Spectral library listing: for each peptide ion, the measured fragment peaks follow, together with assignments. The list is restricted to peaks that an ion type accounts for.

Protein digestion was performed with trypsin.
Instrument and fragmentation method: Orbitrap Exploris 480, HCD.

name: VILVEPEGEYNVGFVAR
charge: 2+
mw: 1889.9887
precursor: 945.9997
120.0804 ... 9 <imm. F> / 136.0758 ... 30 <imm. Y> / 175.1190 ... 61 <y(1)> /
185.1649 ... 60 <a(2)> / 213.1596 ... 68 <b(2)> / 326.2436 ... 38 <b(3)> /
342.2032 ... 16 <internal LVE> / 549.3102 ... 9 <y(5)> / 669.3267 ... 15 <y(12)²⁺> /
925.4832 ... 8 <y(8)> / 1111.5625 ... 13 <y(10)> / 1337.6486 ... 100 <y(12)> /
1466.6926 ... 31 <y(13)> / 1565.7584 ... 14 <y(14)>
Estimated confidence: 99%